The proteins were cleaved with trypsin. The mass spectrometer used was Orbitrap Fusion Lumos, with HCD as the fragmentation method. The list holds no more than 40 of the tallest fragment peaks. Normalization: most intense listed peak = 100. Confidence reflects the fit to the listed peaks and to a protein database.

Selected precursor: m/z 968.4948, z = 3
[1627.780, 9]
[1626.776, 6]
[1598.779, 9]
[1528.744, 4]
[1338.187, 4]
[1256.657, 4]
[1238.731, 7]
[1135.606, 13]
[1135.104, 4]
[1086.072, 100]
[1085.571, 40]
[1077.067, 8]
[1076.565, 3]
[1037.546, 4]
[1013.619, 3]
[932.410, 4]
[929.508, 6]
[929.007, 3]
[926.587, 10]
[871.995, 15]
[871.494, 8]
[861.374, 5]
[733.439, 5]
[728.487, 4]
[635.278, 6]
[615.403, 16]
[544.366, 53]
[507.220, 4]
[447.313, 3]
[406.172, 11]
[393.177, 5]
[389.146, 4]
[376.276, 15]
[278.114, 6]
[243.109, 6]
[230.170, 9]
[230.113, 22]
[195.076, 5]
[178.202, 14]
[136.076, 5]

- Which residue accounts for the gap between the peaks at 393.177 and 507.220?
  That is a gap of 114.043, so it matches asparagine (N) (residue mass 114.043).

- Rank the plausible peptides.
  TQYNQVPSEDFERAPQSPTLAPAK(tmt)
Certainty: 99%

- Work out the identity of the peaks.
  376.276 = y1, 447.313 = y2, 544.366 = y3, 615.403 = y4, 728.487 = y5, 926.587 = y7, 1013.619 = y8, 1238.731 = y10, 733.439 = y12²⁺, 871.494 = y14²⁺, 929.007 = y15²⁺, 1085.571 = y18²⁺, 1135.104 = y19²⁺, 230.113 = b2, 393.177 = b3, 507.220 = b4, 635.278 = b5, 1076.565 = y18-H2O²⁺, 1077.067 = y18-NH3²⁺, 243.109 = internal NQ, 278.114 = internal YN, 406.172 = internal QYN, 136.076 = imm. Y, 230.170 = intact tag, 871.995 = y14²⁺ 13C, 929.508 = y15²⁺ 13C, 1086.072 = y18²⁺ 13C

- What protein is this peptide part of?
  Coxsackievirus and adenovirus receptor homolog (Cxadr, P97792), residues 316 to 339.

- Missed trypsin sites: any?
  1 altogether: after R13.